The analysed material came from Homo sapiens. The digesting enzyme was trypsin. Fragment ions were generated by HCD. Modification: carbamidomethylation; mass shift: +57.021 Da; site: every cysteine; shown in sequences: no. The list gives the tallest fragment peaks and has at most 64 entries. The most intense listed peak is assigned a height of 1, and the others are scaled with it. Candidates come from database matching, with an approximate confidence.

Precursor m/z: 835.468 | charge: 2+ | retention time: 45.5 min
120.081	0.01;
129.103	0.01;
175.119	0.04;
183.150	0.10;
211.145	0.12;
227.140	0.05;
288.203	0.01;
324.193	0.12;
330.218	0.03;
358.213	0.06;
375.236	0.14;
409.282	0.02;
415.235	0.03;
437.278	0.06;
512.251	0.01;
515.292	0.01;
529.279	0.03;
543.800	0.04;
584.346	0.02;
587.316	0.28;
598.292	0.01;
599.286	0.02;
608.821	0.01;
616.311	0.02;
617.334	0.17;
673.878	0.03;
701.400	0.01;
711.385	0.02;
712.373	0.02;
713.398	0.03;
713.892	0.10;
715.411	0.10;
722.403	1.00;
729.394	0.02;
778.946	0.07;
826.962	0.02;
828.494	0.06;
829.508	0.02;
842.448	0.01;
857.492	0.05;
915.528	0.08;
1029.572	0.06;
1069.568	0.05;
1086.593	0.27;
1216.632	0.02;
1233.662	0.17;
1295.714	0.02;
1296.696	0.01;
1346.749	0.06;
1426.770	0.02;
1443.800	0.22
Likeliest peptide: [Acetyl]-AIPLFGNSLKPDSLR
Est. probability: 0.99
Explained intensity: 94% | Bonds covered: 13 of 14 | Protein's organism: Homo sapiens | Order not fixed by the main ion series: P11-D12
Annotated peaks: 175.119 [y(1)], 288.203 [y(2)], 375.236 [y(3)], 587.316 [y(5)], 715.411 [y(6)], 828.494 [y(7)], 915.528 [y(8)], 1029.572 [y(9)], 515.292 [y(9) 2+], 1086.593 [y(10)], 543.800 [y(10) 2+], 1233.662 [y(11)], 617.334 [y(11) 2+], 1346.749 [y(12)], 673.878 [y(12) 2+], 1443.800 [y(13)], 722.403 [y(13) 2+], 778.946 [y(14) 2+], 227.140 [b(2)], 324.193 [b(3)], 437.278 [b(4)], 584.346 [b(5)], 842.448 [b(8)], 1295.714 [b(12)], 358.213 [y(3)-NH3], 1069.568 [y(10)-NH3], 1216.632 [y(11)-NH3], 608.821 [y(11)-NH3 2+], 1426.770 [y(13)-NH3], 713.398 [y(13)-H2O 2+], 713.892 [y(13)-NH3 2+], 409.282 [a(4)], 826.962 [p-NH3 2+], 183.150 [int(IP-CO)], 211.145 [int(IP)], 415.235 [int(PLFG)], 529.279 [int(PLFGN)], 616.311 [int(PLFGNS)], 120.081 [imm. F]